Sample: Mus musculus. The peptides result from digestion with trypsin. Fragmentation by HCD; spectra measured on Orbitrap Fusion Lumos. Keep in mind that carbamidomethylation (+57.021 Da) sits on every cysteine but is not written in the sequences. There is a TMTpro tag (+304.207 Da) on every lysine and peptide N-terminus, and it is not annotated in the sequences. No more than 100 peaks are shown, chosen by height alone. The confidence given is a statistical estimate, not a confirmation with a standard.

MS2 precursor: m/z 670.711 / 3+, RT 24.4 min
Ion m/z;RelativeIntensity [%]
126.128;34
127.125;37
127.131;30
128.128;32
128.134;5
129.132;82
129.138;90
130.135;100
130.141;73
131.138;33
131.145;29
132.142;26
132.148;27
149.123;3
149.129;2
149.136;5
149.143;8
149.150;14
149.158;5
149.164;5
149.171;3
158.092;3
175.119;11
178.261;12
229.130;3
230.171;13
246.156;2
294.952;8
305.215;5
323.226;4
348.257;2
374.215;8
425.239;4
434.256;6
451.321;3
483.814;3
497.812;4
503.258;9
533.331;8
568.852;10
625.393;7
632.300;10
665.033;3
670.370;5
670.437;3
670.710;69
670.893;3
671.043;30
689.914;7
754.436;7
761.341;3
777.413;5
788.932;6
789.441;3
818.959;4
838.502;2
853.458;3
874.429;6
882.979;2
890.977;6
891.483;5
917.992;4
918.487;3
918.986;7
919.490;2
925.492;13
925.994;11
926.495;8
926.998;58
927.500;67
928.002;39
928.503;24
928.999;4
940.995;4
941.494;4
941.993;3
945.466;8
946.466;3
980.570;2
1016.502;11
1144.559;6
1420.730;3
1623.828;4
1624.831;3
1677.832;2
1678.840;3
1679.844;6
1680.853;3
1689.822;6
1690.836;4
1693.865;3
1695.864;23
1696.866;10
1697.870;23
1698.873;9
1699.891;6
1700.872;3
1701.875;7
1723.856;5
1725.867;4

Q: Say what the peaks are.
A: 130.14 reporter, 129.14 reporter, 129.13 reporter, 130.14 reporter, 670.71 prec+++, 127.13 reporter, 126.13 reporter, 131.14 reporter, 128.13 reporter, 671.04 prec+++ 13C, 127.13 reporter, 131.15 reporter, 132.15 reporter, 132.14 reporter, 1016.50 y(9)+, 175.12 y(1)+, 568.85 b(5)++, 632.30 y(5)+, 503.26 y(4)+, 945.47 y(8)+, 374.22 y(3)+, 533.33 b(4)++, 754.44 b(8)++, 689.91 b(7)++, 625.39 b(6)++, 874.43 y(7)+, 788.93 y(11)++, 434.26 b(1)+, 1144.56 y(10)+, 128.13 reporter, 305.22 whole tag, 497.81 b(3)++, 818.96 b(9)++, 761.34 y(6)+, 946.47 y(8)+ 13C, 229.13 y(2)-NH3+, 665.03 prec-NH3+++, 158.09 y(1)-NH3+, 789.44 y(11)++ 13C, 246.16 y(2)+, 882.98 b(10)++

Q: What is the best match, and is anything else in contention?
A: EKQAALEEEQAR - very high

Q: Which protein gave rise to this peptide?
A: Phosphatidylinositol-binding clathrin assembly protein (Picalm, Q7M6Y3), residues 323 to 334.

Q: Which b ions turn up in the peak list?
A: b1, b3, b4, b5, b6, b7, b8, b9 and b10.

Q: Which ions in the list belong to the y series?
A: y1, y2, y3, y4, y5, y6, y7, y8, y9, y10 and y11.